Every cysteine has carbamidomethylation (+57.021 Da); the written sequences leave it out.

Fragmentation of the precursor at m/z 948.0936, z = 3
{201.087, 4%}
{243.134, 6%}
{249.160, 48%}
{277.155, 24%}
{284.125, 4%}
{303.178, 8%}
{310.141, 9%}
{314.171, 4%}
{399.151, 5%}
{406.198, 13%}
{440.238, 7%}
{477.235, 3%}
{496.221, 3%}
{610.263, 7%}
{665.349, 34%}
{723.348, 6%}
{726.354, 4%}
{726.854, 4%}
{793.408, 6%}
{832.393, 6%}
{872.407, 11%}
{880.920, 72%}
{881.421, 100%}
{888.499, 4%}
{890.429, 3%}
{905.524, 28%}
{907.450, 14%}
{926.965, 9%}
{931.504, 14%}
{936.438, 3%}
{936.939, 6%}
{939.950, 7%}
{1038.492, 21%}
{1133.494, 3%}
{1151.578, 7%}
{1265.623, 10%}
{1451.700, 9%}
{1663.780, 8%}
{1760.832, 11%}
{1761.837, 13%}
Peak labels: 303.178 is y2; 440.238 is y3; 665.349 is y5; 793.408 is y6; 907.450 is y7; 1038.492 is y8; 1151.578 is y9; 1265.623 is y10; 1451.700 is y11; 726.354 is y11++; 1663.780 is y13; 832.393 is y13++; 1760.832 is y14; 880.920 is y14++; 277.155 is b2; 406.198 is b3; 477.235 is b4; 890.429 is y7-NH3; 872.407 is y14-NH3++; 936.438 is y15-H2O++; 249.160 is a2; 201.087 is int(EA); 243.134 is int(LE); 310.141 is int(PPD); 314.171 is int(LEA); 496.221 is int(PPDW); 610.263 is int(PPDWN); 723.348 is int(PPDWNI); 726.854 is y11++ iso1; 881.421 is y14++ iso1; 936.939 is y15-H2O++ iso1; 1761.837 is y14 iso1
Candidate sequences:
#1 YLEATDMEEPPDWNIMNQPQHQR | 0.99
Modified residues: none
Molecular formula: C122H180N34O41S2
Calculated mass: 2841.2487 Da
Precursor error: +3.6 ppm
Intensity explained: 87%
From protein: Sulfatase-modifying factor enzyme-like domain-containing protein (NITINOP_0602, A0A0S4KQG7)
Location: 238-260
Organism: Candidatus Nitrospira
Neutral mass: 2841.259 Da
Residues the ladder does not order: Y1-L2, T5-E9, P11-D12, P19-Q20, Q22-R23

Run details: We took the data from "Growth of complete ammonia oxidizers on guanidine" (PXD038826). Species: Candidatus Nitrospira inopinata. Proteins were proteolysed with trypsin. Instrument used: Q Exactive HF. Fragmentation used: HCD.